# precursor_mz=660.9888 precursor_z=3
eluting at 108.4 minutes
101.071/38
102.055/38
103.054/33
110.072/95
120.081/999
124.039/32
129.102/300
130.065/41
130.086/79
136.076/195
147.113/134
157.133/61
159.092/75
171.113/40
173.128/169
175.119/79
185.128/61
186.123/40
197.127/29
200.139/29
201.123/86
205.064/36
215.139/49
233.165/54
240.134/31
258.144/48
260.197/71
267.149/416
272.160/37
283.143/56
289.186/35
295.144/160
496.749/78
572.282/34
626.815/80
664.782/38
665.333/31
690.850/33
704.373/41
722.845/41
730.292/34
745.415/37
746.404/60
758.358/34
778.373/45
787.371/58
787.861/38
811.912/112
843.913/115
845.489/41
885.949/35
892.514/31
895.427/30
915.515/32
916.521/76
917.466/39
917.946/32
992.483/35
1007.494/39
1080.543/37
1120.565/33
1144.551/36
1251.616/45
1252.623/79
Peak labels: y1 147.113, y2 260.197, y8 1007.494, y9 1144.551, y11++ 665.333, y12++ 722.845, y13++ 787.371, y14++ 843.913, b2 295.144, y1-H2O 129.102, y1-NH3 130.086, y9-CH4SO 1080.543, y12-CH4SO++ 690.850, y13-H2O++ 778.373, y14-CH4SO++ 811.912, a2 267.149, GK internal 186.123, imm. E 102.055, imm. H 110.072, imm. F 120.081, imm. W 159.092
Putative peptide: FFLEN[Deamidated]GKHDEAWM[Oxidation]VLK
P(correct): 80%
Also possible: FFLEN[Deamidated]GKHDEAW[Oxidation]MVLK (prob. 15%)
From protein: Synaptic vesicle glycoprotein 2A (Sv2a, Q9JIS5); Location: 360-375; Precursor neutral mass: 1979.945 Da

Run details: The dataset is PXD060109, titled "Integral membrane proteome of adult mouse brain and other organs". Biological source: Mus musculus. Sample conditions: genotype: wild type; material: forebrain; extract: integral membrane fraction (carbonate-extracted); time: adult. The sample was digested using trypsin.